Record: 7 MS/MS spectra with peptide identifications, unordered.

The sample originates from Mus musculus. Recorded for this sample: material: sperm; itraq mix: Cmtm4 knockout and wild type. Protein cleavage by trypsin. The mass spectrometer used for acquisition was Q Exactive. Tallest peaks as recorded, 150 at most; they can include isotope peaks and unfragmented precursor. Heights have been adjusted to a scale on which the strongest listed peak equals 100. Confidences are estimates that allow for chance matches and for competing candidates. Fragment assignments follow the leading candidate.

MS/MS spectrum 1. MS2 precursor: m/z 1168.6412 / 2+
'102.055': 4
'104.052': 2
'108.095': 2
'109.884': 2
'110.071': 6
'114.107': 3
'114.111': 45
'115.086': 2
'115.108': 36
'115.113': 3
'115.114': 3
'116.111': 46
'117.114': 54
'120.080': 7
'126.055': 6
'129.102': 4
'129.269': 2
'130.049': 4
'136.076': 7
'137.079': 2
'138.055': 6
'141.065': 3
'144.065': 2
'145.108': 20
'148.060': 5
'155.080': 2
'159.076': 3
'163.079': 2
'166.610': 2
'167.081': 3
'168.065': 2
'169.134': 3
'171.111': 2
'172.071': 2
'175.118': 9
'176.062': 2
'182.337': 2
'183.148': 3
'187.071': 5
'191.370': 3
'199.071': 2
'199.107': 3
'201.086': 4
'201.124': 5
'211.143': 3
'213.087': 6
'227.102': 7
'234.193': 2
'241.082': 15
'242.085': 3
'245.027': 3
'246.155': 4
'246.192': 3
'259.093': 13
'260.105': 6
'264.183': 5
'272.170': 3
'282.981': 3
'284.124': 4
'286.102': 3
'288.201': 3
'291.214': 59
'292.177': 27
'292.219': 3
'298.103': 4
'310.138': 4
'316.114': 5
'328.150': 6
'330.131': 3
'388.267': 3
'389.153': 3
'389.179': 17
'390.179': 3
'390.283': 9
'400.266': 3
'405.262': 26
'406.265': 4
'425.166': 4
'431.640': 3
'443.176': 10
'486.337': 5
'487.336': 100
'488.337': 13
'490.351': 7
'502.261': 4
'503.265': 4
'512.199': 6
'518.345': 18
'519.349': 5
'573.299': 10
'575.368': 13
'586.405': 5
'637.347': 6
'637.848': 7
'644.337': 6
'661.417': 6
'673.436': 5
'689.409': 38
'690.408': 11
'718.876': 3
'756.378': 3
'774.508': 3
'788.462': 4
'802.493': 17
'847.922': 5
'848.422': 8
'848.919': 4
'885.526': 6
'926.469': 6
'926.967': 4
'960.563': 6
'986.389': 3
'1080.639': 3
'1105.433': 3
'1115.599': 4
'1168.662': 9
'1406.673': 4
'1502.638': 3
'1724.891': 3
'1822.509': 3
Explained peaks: 102.055 is immonium E, 114.107 is reporter, 114.111 is reporter, 115.108 is reporter, 115.113 is reporter, 115.114 is reporter, 116.111 is reporter, 117.114 is reporter, 120.080 is immonium F, 141.065 is int. TG-H2O, 145.108 is intact tag, 159.076 is int. TG, 171.111 is int. LG, 172.071 is int. GN, 199.107 is int. PE-CO, 227.102 is int. PE, 264.183 is a1, 291.214 is y1, 292.177 is b1, 292.219 is y1 M+1, 310.138 is int. PET-H2O, 328.150 is int. PET, 390.283 is y2, 405.262 is b2, 406.265 is b2 M+1, 443.176 is int. PETD, 487.336 is y3, 488.337 is y3 M+1, 490.351 is a3, 518.345 is b3, 519.349 is b3 M+1, 575.368 is b4, 586.405 is y4, 661.417 is a5, 673.436 is y5, 689.409 is b5, 690.408 is b5 M+1, 788.462 is y6, 802.493 is b6, 885.526 is b7-H2O, 960.563 is b8, 1115.599 is y9
Best hit: [+144.1021]-FLLGNLTGFNPETDSVPVK[+144.1021] 0.99

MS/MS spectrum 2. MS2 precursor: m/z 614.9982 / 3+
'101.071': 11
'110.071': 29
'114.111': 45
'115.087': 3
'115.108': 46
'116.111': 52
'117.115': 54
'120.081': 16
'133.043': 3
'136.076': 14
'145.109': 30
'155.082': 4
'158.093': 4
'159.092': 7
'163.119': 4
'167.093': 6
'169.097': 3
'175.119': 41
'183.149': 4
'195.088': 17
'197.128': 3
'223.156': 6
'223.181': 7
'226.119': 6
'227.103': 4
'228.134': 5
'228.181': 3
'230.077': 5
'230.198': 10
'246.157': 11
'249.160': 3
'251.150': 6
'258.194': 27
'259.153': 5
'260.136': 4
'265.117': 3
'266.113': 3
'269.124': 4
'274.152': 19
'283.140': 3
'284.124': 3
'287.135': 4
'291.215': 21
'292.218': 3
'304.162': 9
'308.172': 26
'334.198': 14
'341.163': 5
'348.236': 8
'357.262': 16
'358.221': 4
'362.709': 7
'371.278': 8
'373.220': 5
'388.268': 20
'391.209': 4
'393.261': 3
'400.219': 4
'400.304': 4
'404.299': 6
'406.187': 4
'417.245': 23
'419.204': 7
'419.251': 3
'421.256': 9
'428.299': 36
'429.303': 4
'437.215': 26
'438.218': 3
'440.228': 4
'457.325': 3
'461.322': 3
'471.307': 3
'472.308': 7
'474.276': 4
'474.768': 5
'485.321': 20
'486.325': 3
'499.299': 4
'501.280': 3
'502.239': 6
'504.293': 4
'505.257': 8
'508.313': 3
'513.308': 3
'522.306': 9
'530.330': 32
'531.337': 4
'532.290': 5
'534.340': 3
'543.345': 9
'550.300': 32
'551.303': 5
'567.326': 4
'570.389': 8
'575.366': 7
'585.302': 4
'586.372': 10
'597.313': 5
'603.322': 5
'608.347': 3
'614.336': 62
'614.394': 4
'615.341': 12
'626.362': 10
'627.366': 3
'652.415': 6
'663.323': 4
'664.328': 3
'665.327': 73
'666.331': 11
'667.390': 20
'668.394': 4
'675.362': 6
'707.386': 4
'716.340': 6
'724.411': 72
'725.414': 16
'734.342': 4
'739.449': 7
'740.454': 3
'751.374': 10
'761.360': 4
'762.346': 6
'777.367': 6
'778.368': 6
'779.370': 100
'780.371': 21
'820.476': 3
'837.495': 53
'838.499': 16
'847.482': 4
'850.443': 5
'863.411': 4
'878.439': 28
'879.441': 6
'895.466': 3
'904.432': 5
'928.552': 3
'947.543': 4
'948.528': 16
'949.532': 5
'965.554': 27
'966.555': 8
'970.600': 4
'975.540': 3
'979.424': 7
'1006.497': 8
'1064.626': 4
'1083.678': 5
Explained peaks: 101.071 is immonium Q, 110.071 is immonium H, 114.111 is reporter, 115.108 is reporter, 116.111 is reporter, 117.115 is reporter, 136.076 is immonium Y, 145.109 is intact tag, 158.093 is y1-NH3, 167.093 is int. GH-CO, 175.119 is y1, 195.088 is int. GH, 223.156 is int. HI-CO, 228.134 is int. VQ, 230.077 is int. DN, 246.157 is a1, 251.150 is int. HI, 274.152 is b1, 287.135 is y2-NH3, 304.162 is y2, 308.172 is int. LGH, 334.198 is y5^2, 362.709 is y6^2, 400.219 is y3-NH3, 417.245 is y3, 419.204 is b2-H2O, 419.251 is y7^2, 421.256 is int. LGHI, 437.215 is b2, 438.218 is b2 M+1, 474.276 is y8-H2O^2, 474.768 is y8-NH3^2, 513.308 is y4-NH3, 522.306 is a3, 530.330 is y4, 531.337 is y4 M+1, 532.290 is b3-H2O, 550.300 is b3, 551.303 is b3 M+1, 665.327 is b4, 666.331 is b4 M+1, 667.390 is y5, 668.394 is y5 M+1, 707.386 is y6-NH3, 724.411 is y6, 725.414 is y6 M+1, 751.374 is a5, 761.360 is b5-H2O, 762.346 is b5-NH3, 779.370 is b5, 780.371 is b5 M+1, 820.476 is y7-NH3, 837.495 is y7, 838.499 is y7 M+1, 850.443 is a6, 878.439 is b6, 879.441 is b6 M+1, 947.543 is y8-H2O, 948.528 is y8-NH3, 949.532 is y8-NH3 M+1, 965.554 is y8, 966.555 is y8 M+1, 1006.497 is b7, 1064.626 is y9
Best hit: [+144.1021]-EYLDNVQLGHILER 0.99

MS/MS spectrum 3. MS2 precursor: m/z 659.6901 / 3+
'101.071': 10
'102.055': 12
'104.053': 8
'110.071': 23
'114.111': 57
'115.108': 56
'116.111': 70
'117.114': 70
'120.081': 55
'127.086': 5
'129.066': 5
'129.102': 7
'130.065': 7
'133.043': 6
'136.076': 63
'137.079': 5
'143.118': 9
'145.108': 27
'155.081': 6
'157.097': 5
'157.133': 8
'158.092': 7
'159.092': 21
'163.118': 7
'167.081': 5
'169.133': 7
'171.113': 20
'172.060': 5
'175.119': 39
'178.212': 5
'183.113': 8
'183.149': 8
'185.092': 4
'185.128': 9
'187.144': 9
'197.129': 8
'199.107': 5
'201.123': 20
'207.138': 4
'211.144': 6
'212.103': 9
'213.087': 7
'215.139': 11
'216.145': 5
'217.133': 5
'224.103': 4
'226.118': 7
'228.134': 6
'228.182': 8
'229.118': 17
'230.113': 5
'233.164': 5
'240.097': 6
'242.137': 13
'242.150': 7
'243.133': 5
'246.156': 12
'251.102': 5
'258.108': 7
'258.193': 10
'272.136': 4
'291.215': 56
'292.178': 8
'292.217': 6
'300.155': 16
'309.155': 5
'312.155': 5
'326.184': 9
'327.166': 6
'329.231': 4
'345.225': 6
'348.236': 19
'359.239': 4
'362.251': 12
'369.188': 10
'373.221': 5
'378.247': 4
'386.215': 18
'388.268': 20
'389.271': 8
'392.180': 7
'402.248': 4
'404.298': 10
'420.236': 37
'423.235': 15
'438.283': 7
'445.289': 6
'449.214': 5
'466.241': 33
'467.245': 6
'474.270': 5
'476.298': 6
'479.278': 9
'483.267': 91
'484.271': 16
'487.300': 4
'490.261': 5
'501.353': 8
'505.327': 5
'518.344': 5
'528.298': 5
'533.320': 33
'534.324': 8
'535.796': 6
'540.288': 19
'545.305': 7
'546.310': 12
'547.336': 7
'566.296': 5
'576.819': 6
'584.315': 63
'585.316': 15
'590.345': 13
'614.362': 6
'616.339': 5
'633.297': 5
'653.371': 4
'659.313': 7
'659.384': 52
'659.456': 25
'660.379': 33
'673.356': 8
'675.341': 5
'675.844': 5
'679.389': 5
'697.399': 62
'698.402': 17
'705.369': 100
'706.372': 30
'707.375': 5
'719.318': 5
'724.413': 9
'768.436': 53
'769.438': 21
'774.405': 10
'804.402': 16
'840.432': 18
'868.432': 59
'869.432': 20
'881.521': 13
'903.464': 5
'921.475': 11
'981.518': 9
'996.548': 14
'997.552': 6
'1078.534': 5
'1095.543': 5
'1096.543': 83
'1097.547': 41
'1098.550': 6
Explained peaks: 101.071 is immonium Q, 114.111 is reporter, 115.108 is reporter, 116.111 is reporter, 117.114 is reporter, 120.081 is immonium F, 136.076 is immonium Y, 137.079 is immonium Y M+1, 143.118 is int. IG-CO, 145.108 is intact tag, 157.133 is int. IA-CO, 158.092 is y1-NH3, 171.113 is int. IG, 175.119 is y1, 185.128 is int. IA, 187.144 is int. IT-CO, 197.129 is int. IT-H2O, 199.107 is int. TP, 201.123 is int. LD-CO, 212.103 is int. PN, 215.139 is int. IT, 229.118 is int. LD, 242.137 is y4^2, 242.150 is int. QI, 272.136 is y2-NH3, 292.178 is b1, 300.155 is int. DIA, 309.155 is int. PPN, 369.188 is y3-NH3, 386.215 is y3, 392.180 is int. DYL, 420.236 is b2, 466.241 is y4-NH3, 467.245 is y4-NH3 M+1, 483.267 is y4, 484.271 is y4 M+1, 490.261 is y9-NH3^2, 505.327 is a3, 533.320 is b3, 534.324 is b3 M+1, 546.310 is y10-H2O^2, 584.315 is y5, 585.316 is y5 M+1, 590.345 is b4, 679.389 is y6-H2O, 697.399 is y6, 698.402 is y6 M+1, 705.369 is b5, 706.372 is b5 M+1, 707.375 is b5 M+2, 768.436 is y7, 769.438 is y7 M+1, 840.432 is a6, 868.432 is b6, 869.432 is b6 M+1, 881.521 is y8, 981.518 is b7, 996.548 is y9, 997.552 is y9 M+1, 1078.534 is b8-H2O, 1096.543 is b8, 1097.547 is b8 M+1, 1098.550 is b8 M+2
Best hit: [+144.1021]-FQIGDYLDIAITPPNR 0.99

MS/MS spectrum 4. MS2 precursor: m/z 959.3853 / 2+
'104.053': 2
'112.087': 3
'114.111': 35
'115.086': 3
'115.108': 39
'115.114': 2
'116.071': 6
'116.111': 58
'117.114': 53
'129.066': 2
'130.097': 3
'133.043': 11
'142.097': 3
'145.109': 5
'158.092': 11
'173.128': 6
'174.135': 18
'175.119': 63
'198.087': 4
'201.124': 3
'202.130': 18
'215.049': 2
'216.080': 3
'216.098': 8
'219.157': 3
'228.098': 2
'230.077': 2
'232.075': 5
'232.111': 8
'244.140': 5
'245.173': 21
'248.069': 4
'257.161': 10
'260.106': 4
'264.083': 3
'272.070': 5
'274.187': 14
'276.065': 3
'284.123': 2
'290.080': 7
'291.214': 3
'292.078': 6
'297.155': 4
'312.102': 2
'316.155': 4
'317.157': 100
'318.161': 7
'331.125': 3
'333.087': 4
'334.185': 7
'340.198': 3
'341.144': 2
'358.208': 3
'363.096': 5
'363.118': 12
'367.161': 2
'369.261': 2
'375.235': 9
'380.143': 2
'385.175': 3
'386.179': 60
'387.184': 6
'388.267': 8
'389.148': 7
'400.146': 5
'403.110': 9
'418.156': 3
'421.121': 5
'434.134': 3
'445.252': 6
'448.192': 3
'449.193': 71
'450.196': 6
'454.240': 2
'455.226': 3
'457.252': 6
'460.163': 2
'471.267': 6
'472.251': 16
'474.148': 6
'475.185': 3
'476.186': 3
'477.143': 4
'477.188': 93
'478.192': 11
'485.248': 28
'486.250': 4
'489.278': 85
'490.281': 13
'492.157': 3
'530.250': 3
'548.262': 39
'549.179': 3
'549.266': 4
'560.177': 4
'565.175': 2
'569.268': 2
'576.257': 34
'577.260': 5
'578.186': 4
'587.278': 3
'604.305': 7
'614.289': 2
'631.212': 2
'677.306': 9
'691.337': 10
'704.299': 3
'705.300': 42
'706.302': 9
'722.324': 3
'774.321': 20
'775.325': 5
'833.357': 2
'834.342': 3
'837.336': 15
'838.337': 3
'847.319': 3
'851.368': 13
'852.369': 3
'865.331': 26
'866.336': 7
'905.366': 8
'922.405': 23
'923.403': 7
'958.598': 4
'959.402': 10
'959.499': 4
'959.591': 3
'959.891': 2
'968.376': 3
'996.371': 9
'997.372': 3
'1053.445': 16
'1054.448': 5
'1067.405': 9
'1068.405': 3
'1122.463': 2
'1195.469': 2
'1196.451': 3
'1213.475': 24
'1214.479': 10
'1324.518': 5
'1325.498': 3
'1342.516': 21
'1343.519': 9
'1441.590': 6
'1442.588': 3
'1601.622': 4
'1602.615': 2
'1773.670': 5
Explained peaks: 104.053 is immonium M, 112.087 is immonium R-NH3, 114.111 is reporter, 115.108 is reporter, 115.114 is reporter, 116.111 is reporter, 117.114 is reporter, 133.043 is immonium C(cam), 145.109 is intact tag, 158.092 is y1-NH3, 173.128 is int. TV-CO, 174.135 is a1, 175.119 is y1, 198.087 is int. NT-H2O, 201.124 is int. TV, 202.130 is b1, 216.098 is int. NT, 230.077 is int. DN, 232.075 is int. AC[+57.0215], 232.111 is int. C[+57.0215]V-CO, 248.069 is int. C[+57.0215]S, 257.161 is y2-NH3, 260.106 is int. C[+57.0215]V, 264.083 is int. C[+57.0215]M-CO, 272.070 is int. EC[+57.0215]-H2O, 274.187 is y2, 276.065 is int. DC[+57.0215], 290.080 is int. EC[+57.0215], 292.078 is int. C[+57.0215]M, 317.157 is b2, 318.161 is b2 M+1, 331.125 is int. DNT, 358.208 is y3-NH3, 363.096 is int. C[+57.0215]SD, 363.118 is int. C[+57.0215]MA, 375.235 is y3, 389.148 is int. C[+57.0215]VE, 403.110 is int. EC[+57.0215]M-H2O, 418.156 is int. SDNT, 421.121 is int. EC[+57.0215]M, 434.134 is int. AC[+57.0215]SD, 449.193 is a3, 450.196 is a3 M+1, 471.267 is y4-H2O, 472.251 is y4-NH3, 477.143 is int. C[+57.0215]SDN, 477.188 is b3, 478.192 is b3 M+1, 489.278 is y4, 490.281 is y4 M+1, 492.157 is int. EC[+57.0215]MA, 548.262 is a4, 549.179 is int. C[+57.0215]VEC[+57.0215], 549.266 is a4 M+1, 576.257 is b4, 577.260 is b4 M+1, 587.278 is y5-NH3, 604.305 is y5, 677.306 is a5, 691.337 is y6, 705.300 is b5, 706.302 is b5 M+1, 833.357 is y7-H2O, 834.342 is y7-NH3, 837.336 is a6, 838.337 is a6 M+1, 847.319 is b6-H2O, 851.368 is y7, 852.369 is y7 M+1, 865.331 is b6, 866.336 is b6 M+1, 922.405 is y8, 923.403 is y8 M+1, 968.376 is a7, 996.371 is b7, 997.372 is b7 M+1, 1053.445 is y9, 1054.448 is y9 M+1, 1067.405 is b8, 1068.405 is b8 M+1, 1195.469 is y10-H2O, 1196.451 is y10-NH3, 1213.475 is y10, 1214.479 is y10 M+1, 1324.518 is y11-H2O, 1325.498 is y11-NH3, 1342.516 is y11, 1343.519 is y11 M+1, 1441.590 is y12, 1442.588 is y12 M+1, 1601.622 is y13, 1602.615 is y13 M+1
Best hit: [+144.1021]-GDC[+57.0215]VEC[+57.0215]MAC[+57.0215]SDNTVR 0.99

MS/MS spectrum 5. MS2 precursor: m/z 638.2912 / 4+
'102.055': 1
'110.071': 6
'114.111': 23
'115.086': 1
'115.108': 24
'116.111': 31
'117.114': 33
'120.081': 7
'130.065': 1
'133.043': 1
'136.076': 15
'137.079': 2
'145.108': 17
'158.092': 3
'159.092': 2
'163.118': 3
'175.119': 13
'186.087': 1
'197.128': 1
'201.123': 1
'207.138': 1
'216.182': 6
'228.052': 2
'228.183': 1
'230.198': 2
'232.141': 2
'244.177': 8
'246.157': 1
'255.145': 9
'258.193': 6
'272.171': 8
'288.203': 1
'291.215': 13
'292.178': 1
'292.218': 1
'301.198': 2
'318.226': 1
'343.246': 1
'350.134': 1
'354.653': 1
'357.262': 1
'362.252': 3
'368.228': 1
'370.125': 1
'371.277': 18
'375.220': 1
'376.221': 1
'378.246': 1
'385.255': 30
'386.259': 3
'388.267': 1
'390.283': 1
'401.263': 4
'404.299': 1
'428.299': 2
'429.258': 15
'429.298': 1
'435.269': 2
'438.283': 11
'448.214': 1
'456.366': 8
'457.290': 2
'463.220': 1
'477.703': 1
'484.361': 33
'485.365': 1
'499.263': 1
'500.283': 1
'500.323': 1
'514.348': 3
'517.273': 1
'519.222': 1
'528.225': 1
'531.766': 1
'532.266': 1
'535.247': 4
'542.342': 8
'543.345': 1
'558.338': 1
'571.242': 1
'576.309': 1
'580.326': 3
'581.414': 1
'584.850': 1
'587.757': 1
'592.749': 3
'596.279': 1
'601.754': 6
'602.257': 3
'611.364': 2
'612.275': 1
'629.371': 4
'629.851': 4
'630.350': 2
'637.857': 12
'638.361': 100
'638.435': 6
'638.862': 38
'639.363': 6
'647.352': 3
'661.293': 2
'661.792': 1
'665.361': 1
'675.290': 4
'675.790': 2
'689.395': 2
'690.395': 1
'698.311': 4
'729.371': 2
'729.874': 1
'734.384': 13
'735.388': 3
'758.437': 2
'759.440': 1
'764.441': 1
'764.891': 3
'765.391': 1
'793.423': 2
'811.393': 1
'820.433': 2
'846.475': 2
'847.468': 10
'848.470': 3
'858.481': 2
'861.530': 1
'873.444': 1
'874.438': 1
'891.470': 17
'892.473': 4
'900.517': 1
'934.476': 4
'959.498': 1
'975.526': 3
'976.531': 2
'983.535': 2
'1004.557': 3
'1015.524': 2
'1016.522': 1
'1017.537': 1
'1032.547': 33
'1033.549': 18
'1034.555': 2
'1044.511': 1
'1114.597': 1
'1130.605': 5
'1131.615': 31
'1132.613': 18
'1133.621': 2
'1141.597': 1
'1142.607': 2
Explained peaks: 102.055 is immonium E, 110.071 is immonium H, 114.111 is reporter, 115.108 is reporter, 116.111 is reporter, 117.114 is reporter, 120.081 is immonium F, 133.043 is immonium C(cam), 136.076 is immonium Y, 137.079 is immonium Y M+1, 145.108 is intact tag, 158.092 is y1-NH3, 175.119 is y1, 232.141 is y2, 354.653 is b4^2, 448.214 is y4, 463.220 is y8^2, 477.703 is b6-H2O^2, 528.225 is b7-H2O^2, 535.247 is y5, 571.242 is b3, 592.749 is b8-H2O^2, 601.754 is b8^2, 602.257 is b8^2 M+1, 675.290 is b9^2, 675.790 is b9^2 M+1, 698.311 is y6, 811.393 is y7
Best hit: [+144.1021]-C[+57.0215]HEHYTTEFLYNLYSSEGR 0.90

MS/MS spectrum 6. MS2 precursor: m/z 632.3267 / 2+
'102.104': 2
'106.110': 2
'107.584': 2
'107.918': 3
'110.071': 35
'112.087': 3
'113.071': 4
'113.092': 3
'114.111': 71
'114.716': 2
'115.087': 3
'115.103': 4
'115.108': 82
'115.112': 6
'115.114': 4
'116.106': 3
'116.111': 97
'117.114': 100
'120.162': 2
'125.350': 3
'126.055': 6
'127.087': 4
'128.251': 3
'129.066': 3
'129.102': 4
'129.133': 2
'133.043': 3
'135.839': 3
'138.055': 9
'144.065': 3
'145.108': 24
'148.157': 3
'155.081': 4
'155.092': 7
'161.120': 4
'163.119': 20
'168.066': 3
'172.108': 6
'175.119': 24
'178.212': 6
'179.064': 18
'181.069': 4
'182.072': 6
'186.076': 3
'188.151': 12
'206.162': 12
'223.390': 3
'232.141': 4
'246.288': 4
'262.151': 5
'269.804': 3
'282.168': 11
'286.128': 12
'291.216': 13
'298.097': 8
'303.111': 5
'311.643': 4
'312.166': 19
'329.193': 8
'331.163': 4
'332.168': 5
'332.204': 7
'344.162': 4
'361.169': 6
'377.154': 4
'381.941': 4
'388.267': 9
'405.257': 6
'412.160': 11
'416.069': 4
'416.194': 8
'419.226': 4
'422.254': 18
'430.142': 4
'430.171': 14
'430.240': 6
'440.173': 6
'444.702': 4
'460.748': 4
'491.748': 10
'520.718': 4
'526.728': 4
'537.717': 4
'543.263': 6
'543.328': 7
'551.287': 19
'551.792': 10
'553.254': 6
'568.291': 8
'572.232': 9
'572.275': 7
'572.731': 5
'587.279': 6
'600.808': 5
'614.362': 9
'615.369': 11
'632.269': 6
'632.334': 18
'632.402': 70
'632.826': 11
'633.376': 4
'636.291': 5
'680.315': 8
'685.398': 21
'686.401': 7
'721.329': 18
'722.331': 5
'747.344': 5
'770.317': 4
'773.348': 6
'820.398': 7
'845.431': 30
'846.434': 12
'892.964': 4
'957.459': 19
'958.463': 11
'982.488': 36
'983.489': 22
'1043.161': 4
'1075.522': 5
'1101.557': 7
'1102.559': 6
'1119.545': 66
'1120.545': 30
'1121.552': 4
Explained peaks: 110.071 is immonium H, 112.087 is immonium R-NH3, 114.111 is reporter, 115.103 is reporter, 115.108 is reporter, 115.112 is reporter, 115.114 is reporter, 116.106 is reporter, 116.111 is reporter, 117.114 is reporter, 133.043 is immonium C(cam), 145.108 is intact tag, 175.119 is y1, 232.141 is y2, 282.168 is b1, 303.111 is int. C[+57.0215]AA, 312.166 is y3-NH3, 329.193 is y3, 361.169 is b5^2, 416.194 is int. C[+57.0215]AAI, 419.226 is b2, 430.240 is y4, 440.173 is int. HC[+57.0215]AA, 491.748 is y9^2, 543.328 is y5, 614.362 is y6, 685.398 is y7, 686.401 is y7 M+1, 721.329 is b5, 722.331 is b5 M+1, 845.431 is y8, 846.434 is y8 M+1, 982.488 is y9, 983.489 is y9 M+1
Best hit: [+144.1021]-HHC[+57.0215]AAITPGR 0.99

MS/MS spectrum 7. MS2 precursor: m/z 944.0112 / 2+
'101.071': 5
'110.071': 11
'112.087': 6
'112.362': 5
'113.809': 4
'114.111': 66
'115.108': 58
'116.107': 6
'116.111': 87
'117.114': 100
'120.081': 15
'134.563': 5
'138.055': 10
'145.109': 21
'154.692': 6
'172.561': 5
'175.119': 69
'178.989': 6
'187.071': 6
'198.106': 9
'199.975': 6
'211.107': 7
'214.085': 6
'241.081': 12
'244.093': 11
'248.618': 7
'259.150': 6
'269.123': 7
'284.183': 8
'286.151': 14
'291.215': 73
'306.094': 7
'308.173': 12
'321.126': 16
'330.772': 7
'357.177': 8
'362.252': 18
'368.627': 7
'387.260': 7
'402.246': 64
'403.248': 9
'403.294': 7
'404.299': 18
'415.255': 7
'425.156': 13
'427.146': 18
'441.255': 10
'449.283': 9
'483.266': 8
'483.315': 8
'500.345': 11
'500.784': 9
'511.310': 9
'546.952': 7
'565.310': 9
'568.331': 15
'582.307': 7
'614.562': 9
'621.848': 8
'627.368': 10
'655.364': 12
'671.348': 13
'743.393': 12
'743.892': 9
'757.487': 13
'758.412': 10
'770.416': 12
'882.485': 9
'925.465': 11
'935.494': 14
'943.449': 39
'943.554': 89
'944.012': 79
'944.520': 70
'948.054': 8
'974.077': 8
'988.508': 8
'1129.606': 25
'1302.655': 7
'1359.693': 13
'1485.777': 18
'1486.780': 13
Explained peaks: 101.071 is immonium Q, 112.087 is immonium R-NH3, 114.111 is reporter, 115.108 is reporter, 116.107 is reporter, 116.111 is reporter, 117.114 is reporter, 145.109 is intact tag, 175.119 is y1, 244.093 is int. QD, 286.151 is y2-NH3, 357.177 is int. LQD, 387.260 is a2, 402.246 is y3, 403.248 is y3 M+1, 415.255 is b2, 441.255 is b7-H2O^2, 500.345 is a3, 500.784 is b8^2, 511.310 is b3-NH3, 565.310 is b9^2, 568.331 is b4-NH3, 621.848 is b10^2, 655.364 is b5-NH3, 671.348 is y12-H2O^2, 743.393 is b12^2, 743.892 is b12^2 M+1, 758.412 is y6, 882.485 is b7-NH3, 935.494 is parent-NH3^2, 944.012 is parent^2, 944.520 is parent^2 M+1, 988.508 is y8, 1129.606 is b9, 1302.655 is y11, 1359.693 is y12, 1485.777 is b12, 1486.780 is b12 M+1
Best hit: [+144.1021]-RNLGSINTELQDVQR 0.99